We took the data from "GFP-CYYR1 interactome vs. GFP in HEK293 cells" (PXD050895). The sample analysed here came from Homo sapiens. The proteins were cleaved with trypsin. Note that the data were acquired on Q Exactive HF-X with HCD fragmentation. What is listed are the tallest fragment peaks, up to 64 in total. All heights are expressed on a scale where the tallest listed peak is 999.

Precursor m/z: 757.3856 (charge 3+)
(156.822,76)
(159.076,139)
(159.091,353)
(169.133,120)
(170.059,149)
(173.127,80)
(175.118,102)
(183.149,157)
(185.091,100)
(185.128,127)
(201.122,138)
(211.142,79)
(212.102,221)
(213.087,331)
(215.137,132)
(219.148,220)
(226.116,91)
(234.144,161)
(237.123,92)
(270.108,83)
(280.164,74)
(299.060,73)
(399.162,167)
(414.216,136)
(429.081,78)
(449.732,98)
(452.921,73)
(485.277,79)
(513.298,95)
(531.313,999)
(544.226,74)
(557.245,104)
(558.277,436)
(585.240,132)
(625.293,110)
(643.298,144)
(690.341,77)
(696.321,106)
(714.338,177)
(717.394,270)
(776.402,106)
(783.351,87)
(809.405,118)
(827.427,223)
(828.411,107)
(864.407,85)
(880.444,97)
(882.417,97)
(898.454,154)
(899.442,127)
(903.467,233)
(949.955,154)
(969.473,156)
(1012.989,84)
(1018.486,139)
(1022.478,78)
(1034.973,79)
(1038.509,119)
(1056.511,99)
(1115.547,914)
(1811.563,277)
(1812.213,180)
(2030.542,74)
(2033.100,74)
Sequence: ASEGAQVALAASVPDWWPTVSK
Confidence in the match: firm, 99%
Modifications: none; Elemental formula: C103H156N26O32; Theoretical neutral mass: 2269.1379 Da; Explained intensity: 61%; Bonds covered: 13 of 21; Protein's organism: Homo sapiens
Annotation:
(156.822,76) "?"
(159.076,139) "b2"
(159.091,353) "imm W"
(169.133,120) "?"
(170.059,149) "?"
(173.127,80) "internal TV-CO"
(175.118,102) "?"
(183.149,157) "?"
(185.091,100) "internal PD-CO"
(185.128,127) "internal AL"
(201.122,138) "internal TV"
(211.142,79) "?"
(212.102,221) "?"
(213.087,331) "internal PD"
(215.137,132) "?"
(219.148,220) "?"
(226.116,91) "?"
(234.144,161) "y2"
(237.123,92) "?"
(270.108,83) "b3-H2O"
(280.164,74) "?"
(299.060,73) "?"
(399.162,167) "internal PDW"
(414.216,136) "?"
(429.081,78) "?"
(449.732,98) "?"
(452.921,73) "?"
(485.277,79) "?"
(513.298,95) "y5-H2O"
(531.313,999) "y5"
(544.226,74) "b6"
(557.245,104) "?"
(558.277,436) "y9++"
(585.240,132) "internal PDWW"
(625.293,110) "b7-H2O"
(643.298,144) "b7"
(690.341,77) "?"
(696.321,106) "b8-H2O"
(714.338,177) "b8"
(717.394,270) "y6"
(776.402,106) "?"
(783.351,87) "?"
(809.405,118) "b9-H2O"
(827.427,223) "b9"
(828.411,107) "?"
(864.407,85) "?"
(880.444,97) "b10-H2O"
(882.417,97) "?"
(898.454,154) "b10"
(899.442,127) "?"
(903.467,233) "y7"
(949.955,154) "?"
(969.473,156) "?"
(1012.989,84) "?"
(1018.486,139) "y8"
(1022.478,78) "?"
(1034.973,79) "?"
(1038.509,119) "b12-H2O"
(1056.511,99) "b12"
(1115.547,914) "y9"
(1811.563,277) "?"
(1812.213,180) "?"
(2030.542,74) "?"
(2033.100,74) "?"